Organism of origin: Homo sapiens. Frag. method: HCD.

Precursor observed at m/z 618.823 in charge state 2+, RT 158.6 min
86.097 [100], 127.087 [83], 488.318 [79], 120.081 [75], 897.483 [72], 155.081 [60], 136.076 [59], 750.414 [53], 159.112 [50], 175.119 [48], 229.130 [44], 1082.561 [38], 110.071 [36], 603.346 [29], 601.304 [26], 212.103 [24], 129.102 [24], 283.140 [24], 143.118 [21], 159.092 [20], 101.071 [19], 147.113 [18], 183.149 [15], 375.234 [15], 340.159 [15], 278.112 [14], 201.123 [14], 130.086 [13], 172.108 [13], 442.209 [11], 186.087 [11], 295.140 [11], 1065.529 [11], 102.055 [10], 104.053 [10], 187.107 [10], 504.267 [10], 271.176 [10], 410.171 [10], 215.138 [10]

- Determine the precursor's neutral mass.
  By the relation M = (m/z − 1.00728) × 2, M is 1235.631 Da.

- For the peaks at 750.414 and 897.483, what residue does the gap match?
  Measured gap 147.069 versus residue mass 147.068: a match to phenylalanine (F).

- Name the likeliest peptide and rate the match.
  GPGQFFDLSIR
Estimated confidence: near certain
Runners-up: none close

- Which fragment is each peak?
  86.097 (imm. L/I), 101.071 (imm. Q), 120.081 (imm. F), 127.087 (a2), 155.081 (b2), 175.119 (y1), 186.087 (int. GQ), 201.123 (int. LS), 212.103 (b3), 271.176 (y2-17), 283.140 (int. PGQ), 340.159 (b4), 375.234 (y3), 410.171 (int. FFD), 488.318 (y4), 504.267 (y8-18^2+), 603.346 (y5), 750.414 (y6), 897.483 (y7), 1065.529 (y9-17), 1082.561 (y9)

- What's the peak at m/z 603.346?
  The m/z 603.346 peak is y5, meaning the last 5 residues (DLSIR), charge 1+.

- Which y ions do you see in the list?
  y1, y3, y4, y5, y6, y7 and y9.

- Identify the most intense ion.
  m/z 86.097 is imm. L/I: the immonium ion of leucine or isoleucine.